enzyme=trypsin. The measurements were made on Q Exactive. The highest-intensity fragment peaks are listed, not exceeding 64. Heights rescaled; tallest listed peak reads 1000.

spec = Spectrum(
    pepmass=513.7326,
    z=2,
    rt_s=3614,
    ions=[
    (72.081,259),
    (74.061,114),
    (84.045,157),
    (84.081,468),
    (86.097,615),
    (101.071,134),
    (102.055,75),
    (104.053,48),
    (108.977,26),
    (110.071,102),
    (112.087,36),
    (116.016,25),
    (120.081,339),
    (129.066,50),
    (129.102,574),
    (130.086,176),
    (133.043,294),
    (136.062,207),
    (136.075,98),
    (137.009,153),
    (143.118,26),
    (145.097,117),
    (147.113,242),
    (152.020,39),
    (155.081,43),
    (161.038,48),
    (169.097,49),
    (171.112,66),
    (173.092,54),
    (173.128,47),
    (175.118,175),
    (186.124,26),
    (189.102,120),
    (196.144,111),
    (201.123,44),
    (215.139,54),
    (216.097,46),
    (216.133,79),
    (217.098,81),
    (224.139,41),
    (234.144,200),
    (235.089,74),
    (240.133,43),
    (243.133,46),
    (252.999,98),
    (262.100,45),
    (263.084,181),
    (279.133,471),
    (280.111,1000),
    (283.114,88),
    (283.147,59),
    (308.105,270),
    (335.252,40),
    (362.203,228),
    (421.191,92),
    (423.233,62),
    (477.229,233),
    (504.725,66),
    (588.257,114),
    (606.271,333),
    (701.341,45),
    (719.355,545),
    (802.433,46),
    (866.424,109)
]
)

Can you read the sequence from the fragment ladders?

The precursor ion (m/z 513.7326, charge 2+) has a neutral mass of 1025.451 Da.

y series read C-terminus first; origin at water plus a proton (19.018):
y1 147.113: +128.095 = K
y2 234.144: +87.031 = S
y(n) 362.203: +128.059 = a gap, perhaps Q, or A + G
y(n) 477.229: +115.026 = D
y(n) 606.271: +129.042 = E
y(n) 719.355: +113.084 = L/I
y(n) 866.424: +147.069 = F
What is left from the last y ion to MH+: 160.03 = C(+57.02)

Reading from the N-terminal end, the b series starts at a proton (1.007):
b2 308.105: +307.098 = a gap, perhaps C(+57.02) + F
b3 421.191: +113.086 = L/I

What the steps support is C[Carbamidomethyl]FLED[gap 128.059]SK; they leave the rest open. Mass does not tell L from I, so L stands for either.

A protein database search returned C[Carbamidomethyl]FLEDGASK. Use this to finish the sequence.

128.059 Da is GA, whose residues add up to 128.059.
Calculated mass 1025.449 Da; observed 1025.451 Da.

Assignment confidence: 0.99
Peak assignments: Imm-E-18 at 84.045, Imm-K-17 at 84.081, Imm-L/I at 86.097, int GA-28 at 101.071, Imm-E at 102.055, Imm-F at 120.081, int GA at 129.066, y1-18 at 129.102, y1-17 at 130.086, a1 at 133.043, y1 at 147.113, y4-17^2 at 173.092, int LE-28 at 215.139, int GAS at 216.097, y2-18 at 216.133, y2 at 234.144, int LE at 243.133, a2 at 280.111, b2 at 308.105, y4 at 362.203, b3 at 421.191, y5 at 477.229, parent-18^2 at 504.725, y6-18 at 588.257, y6 at 606.271, y7-18 at 701.341, y7 at 719.355, y8 at 866.424